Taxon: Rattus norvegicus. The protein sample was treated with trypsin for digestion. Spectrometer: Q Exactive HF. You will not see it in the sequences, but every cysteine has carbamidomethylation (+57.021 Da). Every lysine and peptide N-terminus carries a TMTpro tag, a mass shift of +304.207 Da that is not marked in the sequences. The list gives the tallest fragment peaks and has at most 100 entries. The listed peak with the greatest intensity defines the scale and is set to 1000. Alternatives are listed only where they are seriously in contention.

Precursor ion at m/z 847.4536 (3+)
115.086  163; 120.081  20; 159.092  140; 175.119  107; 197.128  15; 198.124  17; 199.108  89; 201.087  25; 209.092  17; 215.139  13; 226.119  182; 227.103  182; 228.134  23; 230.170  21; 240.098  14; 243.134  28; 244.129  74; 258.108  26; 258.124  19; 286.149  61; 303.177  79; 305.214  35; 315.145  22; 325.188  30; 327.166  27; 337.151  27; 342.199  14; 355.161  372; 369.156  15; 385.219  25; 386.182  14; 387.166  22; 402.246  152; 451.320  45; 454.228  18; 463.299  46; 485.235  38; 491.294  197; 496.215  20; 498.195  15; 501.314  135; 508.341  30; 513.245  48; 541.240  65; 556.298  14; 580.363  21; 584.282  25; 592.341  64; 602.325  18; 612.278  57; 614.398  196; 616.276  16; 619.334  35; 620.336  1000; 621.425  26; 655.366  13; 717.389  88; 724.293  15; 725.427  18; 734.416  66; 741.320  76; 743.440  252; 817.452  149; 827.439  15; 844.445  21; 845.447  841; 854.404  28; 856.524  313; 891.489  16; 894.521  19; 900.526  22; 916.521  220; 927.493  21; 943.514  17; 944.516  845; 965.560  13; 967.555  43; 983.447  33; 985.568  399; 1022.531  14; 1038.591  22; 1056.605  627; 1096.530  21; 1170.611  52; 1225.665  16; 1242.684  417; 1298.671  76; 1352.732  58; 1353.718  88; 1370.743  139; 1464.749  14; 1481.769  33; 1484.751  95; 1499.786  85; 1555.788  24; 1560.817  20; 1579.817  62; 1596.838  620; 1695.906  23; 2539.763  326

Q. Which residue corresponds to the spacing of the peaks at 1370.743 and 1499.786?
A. Delta = 129.043; match: glutamate (E) (residue mass 129.043).

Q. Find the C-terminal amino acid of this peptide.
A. R (arginine).

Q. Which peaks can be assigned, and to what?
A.
y1 +R 175.119
y2 +Q 303.177
y3 +V 402.246
y4 +V 501.314
y5 +L 614.398
y6 +E 743.440
y7 +L 856.524
y8 +E 985.568
y9 +A 1056.605
y10 +W 1242.684
y11 +Q 1370.743
y12 +E 1499.786
y13 +P 1596.838
y14 +V 1695.906
b1 +W 491.294
b2 +E 620.336
b3 +P 717.389
b4 +Q 845.447
b5 +V 944.516
b7 +PE 1170.611
b8 +Q 1298.671
b9 +W 1484.751
b10 +A 1555.788
y2-NH3 286.149
y3-NH3 385.219
y6-H2O 725.427
y8-H2O 967.555
y9-H2O 1038.591
y10-NH3 1225.665
y11-H2O 1352.732
y11-NH3 1353.718
y12-H2O 1481.769
y13-NH3 1579.817
b2-H2O 602.325
b4-H2O 827.439
b5-NH3 927.493
a1 463.299
a2 592.341
a4 817.452
a5 916.521
int. VP 197.128
int. PQ-CO 198.124
int. EP-CO 199.108
int. AE 201.087
int. EP-H2O 209.092
int. EL-CO 215.139
int. PQ 226.119
int. EP 227.103
int. QV 228.134
int. EQ-H2O 240.098
int. EL 243.134
int. EQ 258.108
int. WA 258.124
int. QW 315.145
int. PQV 325.188
int. EPQ-H2O 337.151
int. ELV 342.199
int. EPQ 355.161
int. WAE-H2O 369.156
int. QWA 386.182
int. WAE 387.166
int. EPQV 454.228
int. PEQW 541.240
int. PEQWA 612.278
int. PEQWAE 741.320
immonium W 159.092
whole tag 305.214

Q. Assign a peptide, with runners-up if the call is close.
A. WEPQVPEQWAELELVVQR
Match probability: 0.99

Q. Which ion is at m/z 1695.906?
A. The peak at m/z 1695.906 is assigned to y14, which represents the last 14 residues (VPEQWAELELVVQR), charge 1+.

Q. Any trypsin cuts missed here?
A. Missed sites: 0.

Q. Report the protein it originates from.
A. Laminin subunit beta-2 (Lamb2, P15800), residues 630 to 647.

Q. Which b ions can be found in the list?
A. b1, b2, b3, b4, b5, b7, b8, b9 and b10.